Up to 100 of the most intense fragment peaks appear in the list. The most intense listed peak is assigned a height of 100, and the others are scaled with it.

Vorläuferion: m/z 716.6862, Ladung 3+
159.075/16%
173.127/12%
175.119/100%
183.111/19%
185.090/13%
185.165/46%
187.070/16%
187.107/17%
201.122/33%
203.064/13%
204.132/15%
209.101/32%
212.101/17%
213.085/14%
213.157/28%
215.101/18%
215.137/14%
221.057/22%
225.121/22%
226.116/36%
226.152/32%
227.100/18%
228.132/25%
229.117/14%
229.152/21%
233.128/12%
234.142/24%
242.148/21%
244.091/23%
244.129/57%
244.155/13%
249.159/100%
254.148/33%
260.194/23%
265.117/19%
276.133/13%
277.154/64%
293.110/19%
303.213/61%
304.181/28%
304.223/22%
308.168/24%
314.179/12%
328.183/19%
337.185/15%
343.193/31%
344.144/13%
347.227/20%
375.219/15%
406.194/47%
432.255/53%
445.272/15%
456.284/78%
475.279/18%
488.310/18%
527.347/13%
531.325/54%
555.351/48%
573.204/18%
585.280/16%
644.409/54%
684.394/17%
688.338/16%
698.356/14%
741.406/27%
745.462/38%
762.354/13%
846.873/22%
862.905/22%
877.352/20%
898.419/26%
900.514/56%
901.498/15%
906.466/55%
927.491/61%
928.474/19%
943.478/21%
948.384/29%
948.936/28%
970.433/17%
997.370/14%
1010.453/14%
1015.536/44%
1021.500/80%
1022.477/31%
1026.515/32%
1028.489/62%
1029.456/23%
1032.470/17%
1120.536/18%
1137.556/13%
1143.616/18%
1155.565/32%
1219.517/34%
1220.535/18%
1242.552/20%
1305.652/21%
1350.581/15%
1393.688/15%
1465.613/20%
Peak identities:
175.119,y1
1021.500,y8
456.284,b4
1028.489,b9
303.213,y2
244.129,b2
906.466,y7
531.325,y4
644.409,y5
432.255,y3
555.351,b5
745.462,y6
226.116,b2-H2O
343.193,b3
227.100,b2-NH3
Best hit: KDVIVQDDDVDC[Carboxymethyl]TLVEKR (confidence 0.99)
Calculated monoisotopic mass: 2147.0416 Da
Precursor error: -2.3 ppm
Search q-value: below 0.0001
Observed mass: 2147.037 Da

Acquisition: The study covers Callithrix jacchus and Mus musculus. The sample: health: normal; time: adult; extract: postsynaptic density fraction. Enzymatic digestion was performed using trypsin. Instrument and fragmentation method: Q Exactive HF-X, HCD.